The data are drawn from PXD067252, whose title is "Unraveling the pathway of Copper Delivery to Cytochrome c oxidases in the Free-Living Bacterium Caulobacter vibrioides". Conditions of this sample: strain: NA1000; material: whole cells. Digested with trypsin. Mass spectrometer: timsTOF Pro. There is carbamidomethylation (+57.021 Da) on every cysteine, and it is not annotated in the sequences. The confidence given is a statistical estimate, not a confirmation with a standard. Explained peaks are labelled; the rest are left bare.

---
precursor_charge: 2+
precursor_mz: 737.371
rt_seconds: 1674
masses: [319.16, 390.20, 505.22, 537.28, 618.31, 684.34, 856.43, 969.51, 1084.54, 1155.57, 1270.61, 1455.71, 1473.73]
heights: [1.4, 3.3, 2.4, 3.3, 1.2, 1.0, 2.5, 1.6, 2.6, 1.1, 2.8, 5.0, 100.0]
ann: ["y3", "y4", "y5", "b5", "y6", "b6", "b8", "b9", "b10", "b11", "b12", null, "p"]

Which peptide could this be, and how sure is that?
{"RPAPDFTAIDADGK": "firm, 99%"}

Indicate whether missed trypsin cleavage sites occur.
No missed sites.

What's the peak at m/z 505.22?
The peak at m/z 505.22 is the ion y5, which here means the last 5 residues (DADGK), charge 1+.

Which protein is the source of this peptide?
Thiol-disulfide isomerase and thioredoxin (CCNA_00220, A0A0H3C425), residues 25 to 38.

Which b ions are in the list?
b5, b6, b8, b9, b10, b11 and b12.